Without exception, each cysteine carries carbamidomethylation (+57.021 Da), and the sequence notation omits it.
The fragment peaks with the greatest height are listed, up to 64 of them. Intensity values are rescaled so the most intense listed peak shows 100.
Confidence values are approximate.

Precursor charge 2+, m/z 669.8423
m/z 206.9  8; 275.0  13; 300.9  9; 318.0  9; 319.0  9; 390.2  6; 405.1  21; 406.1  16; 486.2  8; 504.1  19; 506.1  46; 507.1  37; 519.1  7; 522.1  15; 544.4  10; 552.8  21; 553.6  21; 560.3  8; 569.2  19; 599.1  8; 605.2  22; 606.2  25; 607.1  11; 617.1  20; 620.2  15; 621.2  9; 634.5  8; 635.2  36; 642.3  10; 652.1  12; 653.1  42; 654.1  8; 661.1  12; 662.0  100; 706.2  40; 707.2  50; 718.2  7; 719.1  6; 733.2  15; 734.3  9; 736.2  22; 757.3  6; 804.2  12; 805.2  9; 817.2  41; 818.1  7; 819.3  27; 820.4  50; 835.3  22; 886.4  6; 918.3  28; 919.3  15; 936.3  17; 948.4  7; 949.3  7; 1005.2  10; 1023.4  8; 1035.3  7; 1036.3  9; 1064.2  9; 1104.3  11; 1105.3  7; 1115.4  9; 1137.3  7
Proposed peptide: AYWNALTEDKK - confident
Mods: none
Chemical formula: C61H91N15O19
Theoretical neutral mass: 1337.6616 Da
Explained intensity: 26%
Backbone bonds with an ion: 9 of 10
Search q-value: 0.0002
Source protein: dTDP-glucose 4,6-dehydratase 2 (rffG, P27830)
Location: 114-124
Measured neutral mass: 1337.670 Da
Residues whose order the peaks leave open: none
Matched peaks: 275.0 is y2; 390.2 is y3; 519.1 is y4; 620.2 is y5; 733.2 is y6; 804.2 is y7; 918.3 is y8; 1104.3 is y9; 552.8 is y9 2+; 634.5 is y10 2+; 606.2 is b5; 820.4 is b7; 949.3 is b8; 1064.2 is b9; 206.9 is a2; 661.1 is precursor-H2O 2+; 607.1 is b5 iso1; 734.3 is y6 iso1; 919.3 is y8 iso1; 1105.3 is y9 iso1

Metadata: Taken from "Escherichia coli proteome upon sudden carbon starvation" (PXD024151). The sample was obtained from Escherichia coli. The enzyme used for digestion was trypsin. Run on LTQ Orbitrap Elite, fragmented with CID. MS2 resolution: low (0.5 m/z tolerance).